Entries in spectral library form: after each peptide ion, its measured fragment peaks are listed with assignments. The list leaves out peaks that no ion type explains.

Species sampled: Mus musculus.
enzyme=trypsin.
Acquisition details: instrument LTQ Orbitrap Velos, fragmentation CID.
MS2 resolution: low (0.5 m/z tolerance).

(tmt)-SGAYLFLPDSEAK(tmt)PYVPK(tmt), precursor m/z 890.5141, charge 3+
376.39	57	y1
445.21	56	b3
473.30	513	y2
474.36	109	y2 isotope
608.42	104	b4
721.41	243	b5
722.29	63	b5 isotope
739.14	664	y9(2+)
832.45	544	y5
833.48	310	y5 isotope
845.17	487	y11(2+)
868.43	250	b6
869.39	131	b6 isotope
901.91	102	y12(2+)
919.71	999	b13(2+)
975.35	209	y13(2+)
981.48	329	b7
982.55	256	b7 isotope
1031.96	103	y14(2+)
1049.94	165	b15(2+)
1099.37	524	b16(2+)
1193.63	189	b9
1409.64	61	b11
1410.60	58	b11 isotope
1480.72	54	b12
Estimated probability: 0.99

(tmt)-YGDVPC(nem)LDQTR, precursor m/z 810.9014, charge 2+
386.13	36	y3-18
393.23	42	b1
404.27	170	y3
450.21	32	b2
565.18	999	b3
566.18	145	b3 isotope
664.40	189	b4
665.43	35	b4 isotope
761.42	26	b5
801.92	96	precursor-18(2+)
957.36	247	y7
958.49	56	y7 isotope
989.52	42	b6
1056.42	704	y8
1057.41	216	y8 isotope
1102.41	48	b7
1171.51	39	y9
1217.47	319	b8
1218.44	72	b8 isotope
1228.50	71	y10
1428.63	40	b10-18
1446.59	25	b10
Estimated probability: 0.99